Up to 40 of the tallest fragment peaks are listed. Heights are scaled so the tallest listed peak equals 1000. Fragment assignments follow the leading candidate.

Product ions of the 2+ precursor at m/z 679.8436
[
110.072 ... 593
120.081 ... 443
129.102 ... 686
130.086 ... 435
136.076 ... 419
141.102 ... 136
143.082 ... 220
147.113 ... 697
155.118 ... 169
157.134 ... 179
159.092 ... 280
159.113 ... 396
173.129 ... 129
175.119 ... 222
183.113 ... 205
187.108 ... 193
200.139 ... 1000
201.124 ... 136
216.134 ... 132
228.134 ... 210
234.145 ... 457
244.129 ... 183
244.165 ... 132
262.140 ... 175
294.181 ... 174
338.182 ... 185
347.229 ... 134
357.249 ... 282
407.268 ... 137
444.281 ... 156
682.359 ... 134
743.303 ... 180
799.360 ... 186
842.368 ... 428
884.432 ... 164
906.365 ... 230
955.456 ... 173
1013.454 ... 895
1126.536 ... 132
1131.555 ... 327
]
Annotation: y1 +K 147.11, y3 +PL 357.25, y4 +S 444.28, y10 1131.56, b2 +NI 228.13, y1-H2O 129.10, y1-NH3 130.09, a2 200.14
Proposed peptide: NINDEDLTSPLK (90%)
Modified residues: none
Mass error: +0.1 ppm
Matched intensity: 32%
Cleavages seen: 4 of 11
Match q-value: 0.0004
From protein: Importin subunit alpha (Pen, P52295)
Organism: Drosophila melanogaster
Neutral mass: 1357.673 Da
Residues whose order the peaks leave open: N1-I2, N3-T8, P10-L11

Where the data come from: Sample from Drosophila melanogaster. The enzyme used for digestion was trypsin. The fragmentation method was HCD, and the measurements were made on Q Exactive.